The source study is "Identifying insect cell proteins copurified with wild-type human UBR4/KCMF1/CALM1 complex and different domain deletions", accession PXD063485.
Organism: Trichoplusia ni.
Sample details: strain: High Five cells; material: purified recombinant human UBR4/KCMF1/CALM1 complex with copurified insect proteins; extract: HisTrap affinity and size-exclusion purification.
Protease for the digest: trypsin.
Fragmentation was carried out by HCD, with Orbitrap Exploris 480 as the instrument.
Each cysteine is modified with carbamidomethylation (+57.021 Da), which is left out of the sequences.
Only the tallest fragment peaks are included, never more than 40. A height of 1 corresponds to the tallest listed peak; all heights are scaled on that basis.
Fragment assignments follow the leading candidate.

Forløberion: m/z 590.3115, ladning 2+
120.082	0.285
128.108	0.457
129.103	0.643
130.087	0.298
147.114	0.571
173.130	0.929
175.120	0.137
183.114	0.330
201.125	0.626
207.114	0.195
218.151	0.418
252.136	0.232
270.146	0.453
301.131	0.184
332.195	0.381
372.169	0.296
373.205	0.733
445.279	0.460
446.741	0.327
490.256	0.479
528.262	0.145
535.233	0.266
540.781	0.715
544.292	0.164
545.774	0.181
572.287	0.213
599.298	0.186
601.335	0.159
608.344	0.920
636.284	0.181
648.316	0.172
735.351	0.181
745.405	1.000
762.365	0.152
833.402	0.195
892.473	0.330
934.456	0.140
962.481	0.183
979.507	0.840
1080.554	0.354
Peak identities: {"147.114": "y1 +K", "218.151": "y2 +A", "332.195": "y3 +N", "445.279": "y4 +L", "608.344": "y5 +Y", "745.405": "y6 +H", "373.205": "y6²⁺", "892.473": "y7 +F", "446.741": "y7²⁺", "979.507": "y8 +S", "490.256": "y8²⁺", "1080.554": "y9 +T", "540.781": "y9²⁺", "201.125": "b2 +VT", "572.287": "b5 +SFH", "735.351": "b6 +Y", "962.481": "b8 +LN", "129.103": "y1-H2O", "130.087": "y1-NH3", "183.114": "b2-H2O", "270.146": "b3-H2O", "173.130": "a2", "544.292": "a5", "301.131": "int. HY", "372.169": "int. SFH", "528.262": "int. HYLN", "535.233": "int. SFHY", "120.082": "Imm-F"}
Plausible peptides:
1. VTSFHYLNAK	99%
Chemical formula: C55H82N14O15; Precursor error: +0.0 ppm; Bond coverage: 9 of 9; Order not fixed by the main ion series: none